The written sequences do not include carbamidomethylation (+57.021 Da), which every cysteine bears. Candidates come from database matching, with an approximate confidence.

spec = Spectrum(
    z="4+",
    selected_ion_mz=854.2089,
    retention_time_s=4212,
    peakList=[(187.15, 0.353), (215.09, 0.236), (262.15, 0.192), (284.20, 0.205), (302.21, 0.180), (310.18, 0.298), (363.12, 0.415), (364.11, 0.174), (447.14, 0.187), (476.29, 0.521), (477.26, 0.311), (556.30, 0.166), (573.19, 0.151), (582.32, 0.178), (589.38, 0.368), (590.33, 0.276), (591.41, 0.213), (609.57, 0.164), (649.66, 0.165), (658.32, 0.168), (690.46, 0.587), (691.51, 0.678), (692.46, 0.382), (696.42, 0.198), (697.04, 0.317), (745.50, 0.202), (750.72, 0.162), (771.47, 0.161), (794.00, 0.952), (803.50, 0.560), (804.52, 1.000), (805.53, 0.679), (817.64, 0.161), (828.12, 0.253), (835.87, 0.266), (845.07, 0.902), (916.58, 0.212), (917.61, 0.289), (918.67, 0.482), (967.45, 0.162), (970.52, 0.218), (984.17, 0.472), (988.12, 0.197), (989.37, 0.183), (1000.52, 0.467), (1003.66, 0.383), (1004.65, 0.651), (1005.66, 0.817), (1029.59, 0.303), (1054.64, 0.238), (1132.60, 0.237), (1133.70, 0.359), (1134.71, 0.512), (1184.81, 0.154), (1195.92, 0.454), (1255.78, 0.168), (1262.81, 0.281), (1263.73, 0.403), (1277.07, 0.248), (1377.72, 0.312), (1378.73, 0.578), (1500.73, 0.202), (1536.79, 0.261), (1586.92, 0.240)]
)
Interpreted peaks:
m/z 609.57: y5
m/z 970.52: y8 +VFD
m/z 1184.81: y10 +TL
m/z 1255.78: y11 +A
m/z 697.04: y12^2 +H
m/z 745.50: y13^2 +P
m/z 1586.92: y14 +P
m/z 794.00: y14^2
m/z 984.17: y18^2
m/z 1195.92: y23^2
m/z 1277.07: y24^2 +Y
m/z 1500.73: y28^2
m/z 1000.52: y28^3
m/z 1029.59: y29^3 +S
m/z 215.09: b2 +LT
m/z 310.18: b3-H2O
m/z 187.15: a2
Candidate: LTISPDYAYGATGHPGIIPPHATLVFDVELLK[+8.0142]
Conf.: 90%
PTMs: a heavy SILAC label on K32 | Molecular formula: C154[13C]6H245N35[15N]2O45 | Theoretical neutral mass: 3412.8162 Da | Mass error: -2.8 ppm | Bonds covered: 13 of 31 | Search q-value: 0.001 | Order taken from the database: L1-T2, P5-A8, G10-H14, P15-I18, T23-L24, V25-D27, V28-K32

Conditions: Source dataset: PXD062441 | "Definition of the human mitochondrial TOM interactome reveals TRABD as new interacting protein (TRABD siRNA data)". The analysed material came from Homo sapiens. Conditions of this sample: strain: HEK293 Flp-In T-REx; material: whole cell lysate; medium: SILAC DMEM high glucose with 10% dialyzed FBS; time: 72 h after siRNA transfection; silac mix: TRABD siRNA versus non-targeting siRNA. The digesting enzyme was trypsin. The mass spectrometer used was Orbitrap Ascend, with HCD as the fragmentation method. Fragment tolerance: 0.5 m/z.